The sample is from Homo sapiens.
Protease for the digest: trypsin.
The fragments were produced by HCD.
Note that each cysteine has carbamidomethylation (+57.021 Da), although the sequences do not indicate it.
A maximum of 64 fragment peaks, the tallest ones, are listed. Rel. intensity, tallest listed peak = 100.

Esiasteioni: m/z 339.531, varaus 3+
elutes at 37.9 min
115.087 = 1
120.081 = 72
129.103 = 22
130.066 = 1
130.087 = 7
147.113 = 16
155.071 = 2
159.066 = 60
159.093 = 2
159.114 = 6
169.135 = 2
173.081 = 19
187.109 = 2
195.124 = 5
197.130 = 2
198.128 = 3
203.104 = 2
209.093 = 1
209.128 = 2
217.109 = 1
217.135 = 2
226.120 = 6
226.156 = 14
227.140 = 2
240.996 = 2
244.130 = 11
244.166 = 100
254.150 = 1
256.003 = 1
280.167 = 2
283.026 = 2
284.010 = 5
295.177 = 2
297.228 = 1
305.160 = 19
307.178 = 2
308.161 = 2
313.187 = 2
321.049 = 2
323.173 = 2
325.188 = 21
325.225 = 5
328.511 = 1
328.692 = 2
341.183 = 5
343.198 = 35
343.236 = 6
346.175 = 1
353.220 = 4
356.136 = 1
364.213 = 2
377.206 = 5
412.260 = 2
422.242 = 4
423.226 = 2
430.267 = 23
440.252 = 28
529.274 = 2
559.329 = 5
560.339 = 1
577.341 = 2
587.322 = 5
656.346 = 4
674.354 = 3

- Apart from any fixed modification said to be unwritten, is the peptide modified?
  No, none to report.

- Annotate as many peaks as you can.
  {"120.08": "imm F", "129.10": "y1-H2O", "130.09": "y1-NH3", "147.11": "y1", "159.11": "internal-SV-CO", "169.14": "internal-VP-CO", "187.11": "internal-SV", "197.13": "internal-VP", "226.12": "b2-H2O", "226.16": "y2-H2O", "227.14": "y2-NH3", "244.13": "b2", "244.17": "y2", "280.17": "y5-H2O 2+", "325.19": "b3-H2O", "325.23": "y3-H2O", "328.69": "y6-H2O 2+", "343.20": "b3", "343.24": "y3", "412.26": "y4-H2O", "422.24": "b4-H2O", "423.23": "b4-NH3", "430.27": "y4", "440.25": "b4", "559.33": "y5-H2O", "577.34": "y5", "587.32": "b5", "656.35": "b6-H2O", "674.35": "b6"}

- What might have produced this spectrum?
  DKVPFSVPK
Assignment confidence: 99%
Runners-up: none